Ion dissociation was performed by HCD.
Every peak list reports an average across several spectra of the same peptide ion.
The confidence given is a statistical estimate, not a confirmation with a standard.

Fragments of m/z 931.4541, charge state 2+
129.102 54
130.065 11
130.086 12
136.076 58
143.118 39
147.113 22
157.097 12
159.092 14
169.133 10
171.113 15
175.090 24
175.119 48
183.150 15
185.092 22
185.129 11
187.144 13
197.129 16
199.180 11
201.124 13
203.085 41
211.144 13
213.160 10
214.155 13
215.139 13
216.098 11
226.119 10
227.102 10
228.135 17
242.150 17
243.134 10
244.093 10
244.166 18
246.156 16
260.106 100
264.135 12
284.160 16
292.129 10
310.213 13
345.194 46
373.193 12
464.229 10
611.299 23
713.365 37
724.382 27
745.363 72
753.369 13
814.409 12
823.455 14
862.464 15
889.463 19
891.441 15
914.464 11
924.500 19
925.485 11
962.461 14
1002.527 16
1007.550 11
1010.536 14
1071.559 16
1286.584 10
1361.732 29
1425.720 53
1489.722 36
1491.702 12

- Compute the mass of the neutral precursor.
  With 1.00728 as the proton mass, (m/z − 1.00728) × 2 = 1860.894 Da.

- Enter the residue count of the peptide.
  Length: 17 residues.

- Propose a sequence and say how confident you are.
  AMGIPSSM(ox)FTVIFAM(ox)AR
Confidence in the match: secure, 99%
Alternatives: none

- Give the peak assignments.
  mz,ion
175.09,a2
175.12,y1
203.09,b2
246.16,y2
260.11,b3
345.19,a4
373.19,b4
464.23,y4
611.30,y5
713.37,y13-CH4SO²⁺
724.38,y6
745.36,y13²⁺
823.46,y7
924.50,y8
1071.56,y9
1425.72,y13-CH4SO
1489.72,y13

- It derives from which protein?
  Citrate synthase (gltA, P0ABH7), residues 372 to 388.

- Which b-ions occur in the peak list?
  b2, b3 and b4.